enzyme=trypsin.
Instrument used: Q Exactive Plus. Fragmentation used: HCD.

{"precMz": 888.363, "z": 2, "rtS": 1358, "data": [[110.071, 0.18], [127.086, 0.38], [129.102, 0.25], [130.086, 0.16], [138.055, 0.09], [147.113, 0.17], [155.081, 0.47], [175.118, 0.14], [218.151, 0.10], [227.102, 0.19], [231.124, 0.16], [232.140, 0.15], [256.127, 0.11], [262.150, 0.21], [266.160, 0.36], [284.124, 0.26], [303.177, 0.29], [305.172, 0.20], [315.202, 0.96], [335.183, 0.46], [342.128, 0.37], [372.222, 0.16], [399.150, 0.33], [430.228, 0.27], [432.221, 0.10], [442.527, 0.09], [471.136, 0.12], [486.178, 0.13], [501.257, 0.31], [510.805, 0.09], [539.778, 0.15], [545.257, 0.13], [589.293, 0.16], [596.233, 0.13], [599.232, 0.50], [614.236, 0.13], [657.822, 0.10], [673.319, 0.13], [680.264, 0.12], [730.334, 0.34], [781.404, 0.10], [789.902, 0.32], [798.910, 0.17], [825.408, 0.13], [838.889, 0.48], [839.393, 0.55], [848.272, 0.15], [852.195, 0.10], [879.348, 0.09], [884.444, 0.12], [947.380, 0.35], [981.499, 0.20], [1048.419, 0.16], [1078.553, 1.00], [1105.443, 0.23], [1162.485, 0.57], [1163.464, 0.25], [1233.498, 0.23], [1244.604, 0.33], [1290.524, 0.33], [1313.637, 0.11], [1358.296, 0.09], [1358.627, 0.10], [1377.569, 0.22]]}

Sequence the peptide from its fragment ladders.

Precursor m/z 888.363, charge 2+, neutral mass 1774.711 Da.

y series | from C-terminus | start H2O + H+ (19.018):
y1 147.113: +128.095 = K
y2 218.151: +71.038 = A
y3 315.202: +97.051 = P
y4 430.228: +115.026 = D
y5 545.257: +115.029 = D
y? 673.319: +128.062 = a gap that may be Q, or A + G (this step gives no order)
y? 730.334: +57.015 = G
y? 947.380: +217.046 = a gap that may be C(+57.02) + G (this step gives no order)
y? 1048.419: +101.039 = T
y? 1105.443: +57.024 = G
y? 1233.498: +128.055 = a gap that may be Q, or A + G (this step gives no order)
y? 1290.524: +57.026 = G
y? 1377.569: +87.045 = S
What is left from the last y ion to MH+: 398.15 = residues not identified by this step

Beginning at a proton (1.007), read the b ions from the N-terminus:
b2 155.081: +154.074 = a gap that may be G + P (this step gives no order)
b3 284.124: +129.043 = E
b4 399.150: +115.026 = D
b5 486.178: +87.028 = S
b? 614.236: +128.058 = a gap that may be Q, or A + G (this step gives no order)

The complement of y 1233.498 lies 71.01 from b 614.236: A
The complement of y 1105.443 lies 57.05 from b 614.236: G

These singly charged ions give only part of the sequence: (154.074 Da)EDSGAGGT(217.046 Da)G(128.062 Da)DDPAK.

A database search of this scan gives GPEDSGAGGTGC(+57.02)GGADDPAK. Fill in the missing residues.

154.074 Da is GP, whose residues add up to 154.074.
217.046 Da is GC(+57.02), whose residues add up to 217.052.
128.062 Da is GA, whose residues add up to 128.059.
The peptide's calculated mass is 1774.706 Da.

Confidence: confident, 99%
Marked peaks: y1 at 147.11; y2 at 218.15; y3 at 315.20; y4 at 430.23; y5 at 545.26; y7 at 673.32; y8 at 730.33; y10 at 947.38; y11 at 1048.42; y12 at 1105.44; y13 at 1162.49; y14 at 1233.50; y15 at 1290.52; y16 at 1377.57; b2 at 155.08; b3 at 284.12; b4 at 399.15; b5 at 486.18; b7 at 614.24; y1-H2O at 129.10; y1-NH3 at 130.09; b7-H2O at 596.23; a2 at 127.09; a3 at 256.13; precursor-H2O++ at 879.35; PE internal at 227.10; PED internal at 342.13